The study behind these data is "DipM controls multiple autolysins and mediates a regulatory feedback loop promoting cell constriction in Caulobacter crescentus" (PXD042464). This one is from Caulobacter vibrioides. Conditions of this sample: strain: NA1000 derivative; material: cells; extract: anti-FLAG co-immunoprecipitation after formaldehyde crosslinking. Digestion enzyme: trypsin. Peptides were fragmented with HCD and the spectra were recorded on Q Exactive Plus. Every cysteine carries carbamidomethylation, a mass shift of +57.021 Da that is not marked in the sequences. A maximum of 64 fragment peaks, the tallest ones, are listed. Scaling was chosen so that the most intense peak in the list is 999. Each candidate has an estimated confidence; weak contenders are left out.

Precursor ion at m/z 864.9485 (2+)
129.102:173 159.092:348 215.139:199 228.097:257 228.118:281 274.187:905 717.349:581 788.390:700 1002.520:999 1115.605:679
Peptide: EIANWITLAGAEADVR
Estimated confidence: fairly confident, 90%
Alternatives: none found
Modifications: none
Monoisotopic mass: 1727.8842 Da
Share of listed intensity explained: 86%
Cleavages seen: 5 of 15
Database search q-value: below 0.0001
From protein: Acetylglutamate kinase (argB, B8GYF5)
Position in protein: 112-127
Taxon: Caulobacter vibrioides
Annotated peaks:
129.102 173 ?
159.092 348 immonium W
215.139 199 a2
228.097 257 ?
228.118 281 ?
274.187 905 y2
717.349 581 y7
788.390 700 y8
1002.520 999 y10
1115.605 679 y11